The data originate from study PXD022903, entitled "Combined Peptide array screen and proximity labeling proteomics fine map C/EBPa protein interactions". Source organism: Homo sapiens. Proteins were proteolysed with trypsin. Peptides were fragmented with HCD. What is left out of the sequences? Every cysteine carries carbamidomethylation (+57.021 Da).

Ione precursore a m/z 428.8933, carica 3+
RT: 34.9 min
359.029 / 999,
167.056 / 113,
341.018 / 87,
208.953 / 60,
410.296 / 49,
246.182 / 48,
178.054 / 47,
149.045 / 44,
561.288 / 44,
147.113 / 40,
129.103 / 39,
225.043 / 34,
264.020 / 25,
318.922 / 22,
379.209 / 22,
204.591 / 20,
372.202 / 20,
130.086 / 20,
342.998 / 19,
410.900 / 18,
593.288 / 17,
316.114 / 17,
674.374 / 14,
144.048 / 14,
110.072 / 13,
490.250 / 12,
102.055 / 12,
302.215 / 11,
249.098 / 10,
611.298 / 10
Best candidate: LQHMTLAEDVK
Confidence: 90%
Modifications: none; Monoisotopic mass: 1283.6544 Da; Mass error: +2.9 ppm; Backbone bonds with an ion: 6 of 10; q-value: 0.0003
Assigned peaks: y2 246.182, y5 561.288, y1 147.113, y1-18 129.103, b3 379.209, y1-17 130.086, b5-18 593.288, y6 674.374, imm H 110.072, y4 490.250, imm E 102.055, b5 611.298